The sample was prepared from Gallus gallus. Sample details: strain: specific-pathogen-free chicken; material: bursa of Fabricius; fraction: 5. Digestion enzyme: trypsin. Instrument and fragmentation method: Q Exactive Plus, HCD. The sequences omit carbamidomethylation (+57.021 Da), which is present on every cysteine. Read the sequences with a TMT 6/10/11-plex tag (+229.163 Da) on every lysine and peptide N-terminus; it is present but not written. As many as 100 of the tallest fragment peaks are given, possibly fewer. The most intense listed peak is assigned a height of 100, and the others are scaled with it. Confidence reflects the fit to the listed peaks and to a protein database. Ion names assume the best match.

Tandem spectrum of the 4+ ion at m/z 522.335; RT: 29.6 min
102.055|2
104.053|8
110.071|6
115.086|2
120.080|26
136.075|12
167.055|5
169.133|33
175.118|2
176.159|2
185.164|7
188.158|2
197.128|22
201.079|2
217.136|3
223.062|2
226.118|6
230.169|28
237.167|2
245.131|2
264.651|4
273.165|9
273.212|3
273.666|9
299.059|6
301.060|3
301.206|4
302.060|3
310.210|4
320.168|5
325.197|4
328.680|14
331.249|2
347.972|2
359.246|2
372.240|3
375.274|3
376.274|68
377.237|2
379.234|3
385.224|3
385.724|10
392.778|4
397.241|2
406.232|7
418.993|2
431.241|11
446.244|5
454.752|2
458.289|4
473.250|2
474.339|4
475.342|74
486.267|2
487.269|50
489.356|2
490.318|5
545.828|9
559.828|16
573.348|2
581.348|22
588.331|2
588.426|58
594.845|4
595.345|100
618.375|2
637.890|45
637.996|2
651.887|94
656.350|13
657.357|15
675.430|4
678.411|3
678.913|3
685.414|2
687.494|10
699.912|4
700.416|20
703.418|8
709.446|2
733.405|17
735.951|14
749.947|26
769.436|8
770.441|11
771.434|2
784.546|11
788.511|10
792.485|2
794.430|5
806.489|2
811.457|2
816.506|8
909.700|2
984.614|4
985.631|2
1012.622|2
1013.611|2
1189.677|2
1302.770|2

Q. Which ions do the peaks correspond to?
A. y1 +K 376.274, y2 +V 475.342, y3 +I 588.426, y4 +V 687.494, y5 +P 784.546, y5^2 392.778, b1 +A 301.206, b2 +A 372.240, b3 +D 487.269, b6 +PAR 811.457, b6^2 406.232, b9^2 +PPL 559.828, b10 +A 1189.677, b10^2 595.345, b11 +L 1302.770, b11^2 651.887, b12^2 +P 700.416, b13^2 +V 749.947, b14^2 +I 806.489, y1-NH3 359.246, b6-NH3 794.430, b7-NH3^2 446.244, a1 273.212, PV-CO internal 169.133, PV internal 197.128, LPV internal 310.210, PAR internal 325.197, PPLA internal 379.234, whole tag 230.169

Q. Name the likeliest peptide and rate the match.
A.
* AADPARPPLALPVIVK (confidence 99%)

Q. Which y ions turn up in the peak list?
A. y1, y2, y3, y4 and y5.

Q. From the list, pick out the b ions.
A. b1, b2, b3, b6, b9, b10, b11, b12, b13 and b14.

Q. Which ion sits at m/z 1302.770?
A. Ion b11 is the peak at m/z 1302.770: the first 11 residues (AADPARPPLAL), charge 1+.